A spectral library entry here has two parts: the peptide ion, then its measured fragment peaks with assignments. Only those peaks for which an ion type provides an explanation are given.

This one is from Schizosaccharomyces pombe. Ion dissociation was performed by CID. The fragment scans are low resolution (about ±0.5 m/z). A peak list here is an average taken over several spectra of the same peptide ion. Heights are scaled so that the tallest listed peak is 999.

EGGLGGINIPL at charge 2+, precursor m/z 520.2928
229.10 407 y2
342.30 57 y3
456.30 53 y4
471.10 10 b6
566.10 21 b7-H2O
584.20 114 b7
680.30 14 b8-H2O
683.20 26 y7
698.20 88 b8
793.40 110 b9-H2O
811.40 999 b9
812.40 21 b9 iso1
Reliability: 0.99

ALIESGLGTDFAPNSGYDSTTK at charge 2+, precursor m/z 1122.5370
436.40 21 y4
551.30 34 y5
571.30 15 b6
666.30 28 b7-H2O
684.40 42 b7
741.40 16 b8
771.40 41 y7
824.40 41 b9-H2O
842.50 30 b9
858.40 37 y8
859.40 16 y8 iso1
909.50 39 y18²⁺
939.50 30 b10-H2O
957.50 45 b10
958.50 17 b10 iso1
972.50 22 y9
973.90 48 y19²⁺
1030.60 36 y20²⁺
1051.50 40 y10-H2O
1069.40 999 y10
1070.40 293 y10 iso1
1086.40 125 b11-H2O
1087.60 40 b11-H2O iso1
1104.60 248 b11
1105.40 78 b11 iso1
1140.50 110 y11
1141.50 32 y11 iso1
1157.60 279 b12-H2O
1158.50 105 b12-H2O iso1
1175.50 215 b12
1176.60 73 b12 iso1
1287.60 136 y12
1288.60 47 y12 iso1
1402.50 111 y13
1403.70 45 y13 iso1
1503.60 54 y14
1504.70 30 y14 iso1
1542.60 37 y15-H2O
1560.60 186 y15
1561.70 82 y15 iso1
1673.60 29 y16
1674.70 16 y16 iso1
1675.80 18 b17-H2O
1730.70 46 y17
1731.50 29 y17 iso1
1808.70 23 b18
1809.80 19 b18 iso1
1817.80 32 y18
1819.00 17 y18 iso1
Reliability: 0.99